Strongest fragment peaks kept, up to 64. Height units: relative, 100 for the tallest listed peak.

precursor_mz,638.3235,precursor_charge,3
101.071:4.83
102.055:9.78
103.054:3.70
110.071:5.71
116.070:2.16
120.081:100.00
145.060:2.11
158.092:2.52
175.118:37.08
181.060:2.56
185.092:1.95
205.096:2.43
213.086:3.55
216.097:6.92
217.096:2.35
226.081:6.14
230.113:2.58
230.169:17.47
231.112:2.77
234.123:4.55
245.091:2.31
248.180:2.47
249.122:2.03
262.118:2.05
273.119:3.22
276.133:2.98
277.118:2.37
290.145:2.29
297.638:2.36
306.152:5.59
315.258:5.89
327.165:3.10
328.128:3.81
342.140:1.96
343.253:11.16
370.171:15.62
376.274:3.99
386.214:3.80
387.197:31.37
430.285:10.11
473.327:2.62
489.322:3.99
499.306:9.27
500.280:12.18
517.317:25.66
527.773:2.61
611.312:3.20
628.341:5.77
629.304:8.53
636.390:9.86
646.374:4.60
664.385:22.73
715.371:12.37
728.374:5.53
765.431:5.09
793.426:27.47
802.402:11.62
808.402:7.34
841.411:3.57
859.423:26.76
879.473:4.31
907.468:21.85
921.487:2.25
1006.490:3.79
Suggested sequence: (tmt)-ISSFENFGSSQLPDR
Match confidence: very strong, 99%
PTMs: a TMT 6/10/11-plex tag on the N-terminus
Error: -2.2 ppm
Share of listed intensity explained: 85%
Protein match: Pro-interleukin-16 (Il16, O54824)
Organism: Mus musculus
Neutral mass: 1911.949 Da
Assignments:
- 120.081: F immonium
- 175.118: y(1)
- 387.197: y(3)
- 793.426: b(5)
- 859.423: y(8)
- 517.317: b(3)
- 664.385: b(4)
- 907.468: b(6)
- 230.169: whole tag
- 370.171: y(3)-NH3
- 715.371: y(6)
- 500.280: y(4)
- 802.402: y(7)
- 343.253: b(1)
- 430.285: b(2)
- 636.390: a(4)
- 102.055: E immonium
- 499.306: b(3)-H2O
- 216.097: internal SQ
- 315.258: a(1)
- 628.341: y(5)
- 765.431: a(5)
- 101.071: Q immonium
- 646.374: b(4)-H2O
- 234.123: internal NF-CO
- 879.473: a(6)
- 489.322: a(3)
- 1006.490: y(9)
- 841.411: y(8)-H2O
- 213.086: internal PD
- 273.119: y(2)-NH3
- 611.312: y(5)-NH3
- 158.092: y(1)-NH3
- 205.096: internal FG
- 277.118: internal FE
- 290.145: y(2)
- 145.060: internal GS
- 262.118: internal NF
- 249.122: internal FE-CO
- 185.092: internal PD-CO

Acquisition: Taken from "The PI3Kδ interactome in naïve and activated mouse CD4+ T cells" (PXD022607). Species sampled: Mus musculus. Sample details: material: CD4+ T cell blasts; extract: streptavidin affinity purification; mixed: p110δ-AviTag vs control pull-down, unstimulated vs TCR-stimulated. Protease for the digest: trypsin. Spectra from Q Exactive Plus, fragmentation method HCD.